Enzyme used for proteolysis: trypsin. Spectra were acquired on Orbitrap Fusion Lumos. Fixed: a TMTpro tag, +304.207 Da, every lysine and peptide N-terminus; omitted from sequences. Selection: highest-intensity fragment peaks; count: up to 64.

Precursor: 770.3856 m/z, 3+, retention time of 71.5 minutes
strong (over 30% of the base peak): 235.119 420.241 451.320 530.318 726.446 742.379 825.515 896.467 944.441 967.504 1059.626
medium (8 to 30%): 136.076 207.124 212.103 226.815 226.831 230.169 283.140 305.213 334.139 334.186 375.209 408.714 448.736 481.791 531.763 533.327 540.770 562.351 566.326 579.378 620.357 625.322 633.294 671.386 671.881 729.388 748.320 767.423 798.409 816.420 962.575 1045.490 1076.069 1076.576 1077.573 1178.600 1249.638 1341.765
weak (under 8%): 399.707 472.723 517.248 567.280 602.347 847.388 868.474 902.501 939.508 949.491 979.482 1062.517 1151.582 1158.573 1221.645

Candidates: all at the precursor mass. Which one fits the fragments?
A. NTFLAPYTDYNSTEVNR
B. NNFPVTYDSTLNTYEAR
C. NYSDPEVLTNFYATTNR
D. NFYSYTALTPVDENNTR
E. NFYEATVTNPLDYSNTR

(D)

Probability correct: 99%
Matched peaks: 633.294 [y5], 748.320 [y6], 847.388 [y7], 944.441 [y8], 472.723 [y8(2+)], 1045.490 [y9], 1158.573 [y10], 566.326 [b2], 729.388 [b3], 816.420 [b4], 979.482 [b5], 798.409 [b4-18], 1062.517 [b6-18], 136.076 [immonium Y], 305.213 [cleaved tag]
Likely co-fragmented peptide: DISFEAPNAPHVFQK, 3+, precursor 770.09. Ions: 451.320 [y1], 533.327 [b2], 579.378 [y2], 620.357 [b3], 726.446 [y3], 767.423 [b4], 825.515 [y4], 896.467 [b5], 962.575 [y5], 967.504 [b6], 1059.626 [y6], 1178.600 [b8], 1249.638 [b9], 1341.765 [y9]